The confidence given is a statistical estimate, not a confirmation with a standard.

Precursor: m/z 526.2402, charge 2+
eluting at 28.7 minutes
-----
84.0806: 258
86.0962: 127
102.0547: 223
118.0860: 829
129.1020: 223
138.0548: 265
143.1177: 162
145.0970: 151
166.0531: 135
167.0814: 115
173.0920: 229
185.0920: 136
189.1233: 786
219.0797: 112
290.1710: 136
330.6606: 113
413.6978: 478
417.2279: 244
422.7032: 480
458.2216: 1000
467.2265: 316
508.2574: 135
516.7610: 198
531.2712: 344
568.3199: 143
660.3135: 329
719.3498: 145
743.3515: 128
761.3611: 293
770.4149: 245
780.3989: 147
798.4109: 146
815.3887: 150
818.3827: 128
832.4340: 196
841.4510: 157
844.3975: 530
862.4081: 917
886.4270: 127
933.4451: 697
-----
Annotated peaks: 173.0920 is y_2-CH4SO, 102.0547 is y_1-CH4SO, 815.3887 is b_7, 166.0531 is y_1, 86.0962 is Imm-L/I, 886.4270 is b_8, 219.0797 is y_2-H2O
Match: RLVDDTDAM[+15.9949]
Certainty: 60%
Runners-up: TGEVSNGAVAM[+15.9949] - 5%
The fragments do not clearly separate these candidates.
Probable second peptide in the scan: RLM[+15.9949]NETTAV, 2+, precursor 525.77. Ions: 118.0860 is y_1, 189.1233 is y_2, 290.1710 is y_3, 417.2279 is b_3, 531.2712 is b_4, 660.3135 is b_5, 761.3611 is b_6, 862.4081 is b_7, 933.4451 is b_8

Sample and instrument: Sample: Homo sapiens. Sample details: run type: fraction series; strain: SK-N-MC expressing HLA-A*02:01; material: cells; health: Ewing sarcoma; treatment: interferon gamma; dose: 100 IU/mL; time: 24 h; extract: HLA class I peptides (bb7.2 immunoprecipitation); fraction: 3. There was no protease digestion in this experiment. Measured on Orbitrap Fusion (HCD).